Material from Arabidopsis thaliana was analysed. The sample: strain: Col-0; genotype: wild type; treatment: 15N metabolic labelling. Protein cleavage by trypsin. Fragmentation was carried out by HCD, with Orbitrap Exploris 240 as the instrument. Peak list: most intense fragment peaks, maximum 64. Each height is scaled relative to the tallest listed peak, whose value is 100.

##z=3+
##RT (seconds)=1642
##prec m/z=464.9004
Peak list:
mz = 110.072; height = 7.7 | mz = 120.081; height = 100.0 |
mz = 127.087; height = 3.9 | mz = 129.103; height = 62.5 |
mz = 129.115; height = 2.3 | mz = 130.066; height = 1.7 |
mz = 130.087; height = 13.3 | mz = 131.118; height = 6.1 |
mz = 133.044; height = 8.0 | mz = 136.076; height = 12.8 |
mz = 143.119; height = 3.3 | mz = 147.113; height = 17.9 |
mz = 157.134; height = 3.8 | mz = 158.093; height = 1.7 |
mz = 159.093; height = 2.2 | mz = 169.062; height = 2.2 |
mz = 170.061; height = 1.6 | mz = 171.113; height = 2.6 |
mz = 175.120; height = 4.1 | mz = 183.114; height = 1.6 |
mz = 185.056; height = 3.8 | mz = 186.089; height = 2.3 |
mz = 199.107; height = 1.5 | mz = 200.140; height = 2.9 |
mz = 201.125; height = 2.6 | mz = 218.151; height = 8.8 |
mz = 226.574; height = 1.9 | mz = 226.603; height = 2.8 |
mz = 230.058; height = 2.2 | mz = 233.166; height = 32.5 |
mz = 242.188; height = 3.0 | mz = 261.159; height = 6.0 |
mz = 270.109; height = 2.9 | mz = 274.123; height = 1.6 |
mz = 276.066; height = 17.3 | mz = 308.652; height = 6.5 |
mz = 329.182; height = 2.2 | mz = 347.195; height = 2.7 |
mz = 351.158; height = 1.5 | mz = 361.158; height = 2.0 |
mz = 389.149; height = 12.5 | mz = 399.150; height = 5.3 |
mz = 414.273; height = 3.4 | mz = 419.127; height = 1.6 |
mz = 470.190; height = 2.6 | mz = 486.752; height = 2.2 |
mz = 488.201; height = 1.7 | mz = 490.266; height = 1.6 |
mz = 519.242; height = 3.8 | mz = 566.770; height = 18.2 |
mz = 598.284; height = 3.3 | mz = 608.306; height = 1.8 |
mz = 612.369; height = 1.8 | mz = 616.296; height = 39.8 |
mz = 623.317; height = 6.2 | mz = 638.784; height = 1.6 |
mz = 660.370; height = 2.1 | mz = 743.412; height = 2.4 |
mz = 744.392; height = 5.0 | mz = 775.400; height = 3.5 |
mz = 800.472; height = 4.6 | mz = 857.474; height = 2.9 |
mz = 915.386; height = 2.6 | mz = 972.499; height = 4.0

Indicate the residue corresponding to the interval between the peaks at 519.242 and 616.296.
A residue mass of 97.053, that of proline (P), matches the observed gap of 97.054.

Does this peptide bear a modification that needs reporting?
Yes, the peptide carries carbamidomethylation on C3.

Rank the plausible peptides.
- FLC[Carbamidomethyl]DLKPGDEAK (0.99)

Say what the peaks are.
147.113 (y1) | 218.151 (y2) | 347.195 (y3) | 519.242 (y5) | 616.296 (y6) | 308.652 (y6++) | 744.392 (y7) | 857.474 (y8) | 972.499 (y9) | 486.752 (y9++) | 566.770 (y10++) | 623.317 (y11++) | 261.159 (b2) | 129.103 (y1-H2O) | 130.087 (y1-NH3) | 200.140 (y2-H2O) | 201.125 (y2-NH3) | 329.182 (y3-H2O) | 598.284 (y6-H2O) | 233.166 (a2) | 242.188 (internal-LK) | 270.109 (internal-PGD) | 274.123 (internal-LC[Carbamidomethyl]) | 276.066 (internal-C[Carbamidomethyl]D) | 389.149 (internal-LC[Carbamidomethyl]D) | 399.150 (internal-PGDE) | 470.190 (internal-PGDEA) | 120.081 (imm(F)) | 133.044 (imm(C(cam)))

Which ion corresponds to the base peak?
m/z 120.081 is assigned as imm(F), that is, the immonium ion of phenylalanine.